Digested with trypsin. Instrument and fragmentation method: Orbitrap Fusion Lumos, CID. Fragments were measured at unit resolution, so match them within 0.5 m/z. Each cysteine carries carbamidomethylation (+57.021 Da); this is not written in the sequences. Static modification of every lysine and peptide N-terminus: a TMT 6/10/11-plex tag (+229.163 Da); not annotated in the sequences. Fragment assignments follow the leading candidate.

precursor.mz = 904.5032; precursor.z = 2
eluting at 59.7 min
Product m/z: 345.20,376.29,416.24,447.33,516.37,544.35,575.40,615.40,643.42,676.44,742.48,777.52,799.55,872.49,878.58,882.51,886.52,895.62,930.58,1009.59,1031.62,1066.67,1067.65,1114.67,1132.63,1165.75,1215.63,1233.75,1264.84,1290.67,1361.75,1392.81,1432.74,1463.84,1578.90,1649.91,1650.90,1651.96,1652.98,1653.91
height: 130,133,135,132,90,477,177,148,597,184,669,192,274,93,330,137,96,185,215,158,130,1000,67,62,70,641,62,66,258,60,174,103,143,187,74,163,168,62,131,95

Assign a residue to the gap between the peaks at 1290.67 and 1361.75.
The separation is 71.08, consistent with alanine (A) at residue mass 71.04.

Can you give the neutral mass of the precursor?
Computed: 1806.992 Da. Method: (m/z − 1.00728) × 2.

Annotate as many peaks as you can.
376.29 is y1 +K, 447.33 is y2 +A, 575.40 is y4 +GA, 676.44 is y5 +T, 777.52 is y6 +T, 878.58 is y7 +T, 1009.59 is y8 +M, 1066.67 is y9 +G, 1165.75 is y10 +V, 1264.84 is y11 +V, 1392.81 is y12 +Q, 1463.84 is y13 +A, 345.20 is b1 +D, 416.24 is b2 +A, 544.35 is b3 +Q, 643.42 is b4 +V, 742.48 is b5 +V, 799.55 is b6 +G, 930.58 is b7 +M, 1031.62 is b8 +T, 1132.63 is b9 +T, 1233.75 is b10 +T, 1290.67 is b11 +G, 1361.75 is b12 +A, 1432.74 is b13 +A, 1114.67 is b9-H2O, 1215.63 is b10-H2O, 516.37 is a3, 615.40 is a4, 895.62 is p-H2O 2+, 1067.65 is y9 iso1

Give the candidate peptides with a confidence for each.
#1 DAQVVGMTTTGAAK (99%)

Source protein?
NFX1-type zinc finger-containing protein 1 (ZNFX1, Q9P2E3), residues 977 to 990.

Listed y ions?
y1, y2, y4, y5, y6, y7, y8, y9, y10, y11, y12 and y13.